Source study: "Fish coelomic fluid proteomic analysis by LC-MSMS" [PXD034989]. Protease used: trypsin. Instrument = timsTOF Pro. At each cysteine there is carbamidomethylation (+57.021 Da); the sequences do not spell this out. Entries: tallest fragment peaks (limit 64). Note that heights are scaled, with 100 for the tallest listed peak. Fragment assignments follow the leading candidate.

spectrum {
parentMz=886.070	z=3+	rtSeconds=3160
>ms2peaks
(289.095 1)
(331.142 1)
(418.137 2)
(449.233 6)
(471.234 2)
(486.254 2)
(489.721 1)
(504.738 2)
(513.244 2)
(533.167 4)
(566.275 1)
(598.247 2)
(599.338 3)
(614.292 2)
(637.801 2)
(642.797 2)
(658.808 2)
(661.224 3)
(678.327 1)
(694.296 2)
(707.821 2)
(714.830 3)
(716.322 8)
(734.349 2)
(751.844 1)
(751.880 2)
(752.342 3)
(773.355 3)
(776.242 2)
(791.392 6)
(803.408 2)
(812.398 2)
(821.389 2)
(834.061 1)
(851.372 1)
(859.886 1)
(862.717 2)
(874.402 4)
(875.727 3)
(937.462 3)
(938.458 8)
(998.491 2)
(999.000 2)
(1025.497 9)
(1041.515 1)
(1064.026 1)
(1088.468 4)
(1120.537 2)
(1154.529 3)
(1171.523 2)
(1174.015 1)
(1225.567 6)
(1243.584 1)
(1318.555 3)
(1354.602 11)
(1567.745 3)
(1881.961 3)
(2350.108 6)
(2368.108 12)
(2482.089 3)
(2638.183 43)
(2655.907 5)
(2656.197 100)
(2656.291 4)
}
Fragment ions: y3 +HHR (449.233); y6 +IND (791.392); y7 +F (938.458); y8 +S (1025.497); y8^2 (513.244); y9 +E (1154.529); y10 +A (1225.567); y11 +E (1354.602); y12^2 +L (734.349); y17^2 (998.491); y20 +EDQ (2368.108); b2 +CQ (289.095); b3 +E (418.137); b4 +D (533.167); b5 +Q (661.224); b6 +D (776.242); b9 +KIA (1088.468); b12^2 +TLE (716.322); b13^2 +A (751.844); b15^2 +ES (859.886); b21 (2482.089); y5-17^2 (331.142); y8-17^2 (504.738); y20-18 (2350.108); b10-18 (1171.523); b11-18^2 (642.797); b12-17^2 (707.821); b15-17^2 (851.372); parent (2656.197); y17^2 isotope (999.000)
Proposed peptides:
  CQEDQDKIATLEAESFINDHHR (prob. 99%)
Matched intensity: 65% | Bond coverage: 15 of 21 | Precursor neutral mass: 2655.188 Da | Residues the ladder does not order: C1-Q2, K7-A9, I17-D19